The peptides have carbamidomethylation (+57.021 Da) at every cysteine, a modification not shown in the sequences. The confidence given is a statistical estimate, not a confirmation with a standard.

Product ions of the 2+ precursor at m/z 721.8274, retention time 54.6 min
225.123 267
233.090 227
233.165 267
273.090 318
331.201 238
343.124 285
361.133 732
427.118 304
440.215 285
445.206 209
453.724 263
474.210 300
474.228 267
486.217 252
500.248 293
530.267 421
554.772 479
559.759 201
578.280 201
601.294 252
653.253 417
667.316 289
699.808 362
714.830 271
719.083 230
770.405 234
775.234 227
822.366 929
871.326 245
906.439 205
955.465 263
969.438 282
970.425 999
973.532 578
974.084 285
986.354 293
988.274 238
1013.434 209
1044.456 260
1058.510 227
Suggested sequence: DSSAIFM[Oxidation]TDTPNK (confidence 0.90)
Share of listed intensity explained: 19%; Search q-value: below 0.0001; Neutral mass: 1441.640 Da; Order taken from the database: D1-A4, M7-K13
Fragment annotation: 343.124 -> b4-H2O, 361.133 -> b4, 474.228 -> b5, 822.366 -> y7, 969.438 -> y8

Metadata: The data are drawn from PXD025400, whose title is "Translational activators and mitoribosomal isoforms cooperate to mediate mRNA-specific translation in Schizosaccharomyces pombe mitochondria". The sample analysed here came from Schizosaccharomyces pombe 927. The study identifies translational activators (Cbp7, Cbp8) and partners controlling Cytb and Cox1 synthesis in fission yeast mitochondria. cMyc-tagged Cbp7, Mrh5 and Ppr4 were immunoprecipitated from mitochondrial extracts, with an untagged wild type as control, and co-purifying proteins were identified by LC-MS/MS. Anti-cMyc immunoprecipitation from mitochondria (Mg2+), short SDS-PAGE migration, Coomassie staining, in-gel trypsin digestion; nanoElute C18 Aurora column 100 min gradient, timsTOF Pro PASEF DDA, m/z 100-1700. Recorded for this sample: material: mitochondria; extract: anti-cMyc immunoprecipitate. Proteins were proteolysed with trypsin. Acquisition was done on timsTOF Pro.